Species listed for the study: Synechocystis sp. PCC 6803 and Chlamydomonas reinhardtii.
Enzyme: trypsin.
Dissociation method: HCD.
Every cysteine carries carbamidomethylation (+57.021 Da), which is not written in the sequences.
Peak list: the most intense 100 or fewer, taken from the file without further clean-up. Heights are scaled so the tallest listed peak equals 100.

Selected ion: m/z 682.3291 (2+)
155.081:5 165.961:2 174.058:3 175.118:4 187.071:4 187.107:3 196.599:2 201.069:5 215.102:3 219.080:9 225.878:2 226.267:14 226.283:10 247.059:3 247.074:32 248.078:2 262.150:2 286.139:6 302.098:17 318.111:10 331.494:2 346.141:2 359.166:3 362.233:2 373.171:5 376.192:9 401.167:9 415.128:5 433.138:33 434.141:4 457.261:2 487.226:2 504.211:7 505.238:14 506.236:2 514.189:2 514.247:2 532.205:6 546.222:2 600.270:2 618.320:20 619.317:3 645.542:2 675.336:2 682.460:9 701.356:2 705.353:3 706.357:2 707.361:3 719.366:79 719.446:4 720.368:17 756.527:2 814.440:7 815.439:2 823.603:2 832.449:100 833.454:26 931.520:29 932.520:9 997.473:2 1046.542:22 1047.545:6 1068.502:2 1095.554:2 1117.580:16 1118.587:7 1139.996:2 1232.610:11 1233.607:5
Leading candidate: MDADVLTIENSR
Estimated probability: 0.99
Modifications: none; Elemental formula: C55H94N16O22S; Cleavages seen: 11 of 11; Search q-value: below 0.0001; Observed mass: 1362.644 Da
What each peak is:
- y1, 175.118
- internal DA, 187.071
- internal DV-CO, 187.107
- internal DV, 215.102
- a2, 219.080
- b2, 247.074
- b2 M+1, 248.078
- y2, 262.150
- internal ADV, 286.139
- internal DAD, 302.098
- b3, 318.111
- y3-NH3, 359.166
- y3, 376.192
- internal DADV, 401.167
- b4-H2O, 415.128
- b4, 433.138
- b4 M+1, 434.141
- y8-H2O^2, 457.261
- y4-H2O, 487.226
- a5, 504.211
- y4, 505.238
- y4 M+1, 506.236
- b5-H2O, 514.189
- b5, 532.205
- y5, 618.320
- y6-H2O, 701.356
- y6, 719.366
- y6 M+1, 720.368
- y7-H2O, 814.440
- y7-H2O M+1, 815.439
- y7, 832.449
- y7 M+1, 833.454
- y8, 931.520
- y8 M+1, 932.520
- y9, 1046.542
- y9 M+1, 1047.545
- y10, 1117.580
- y10 M+1, 1118.587
- y11, 1232.610
- y11 M+1, 1233.607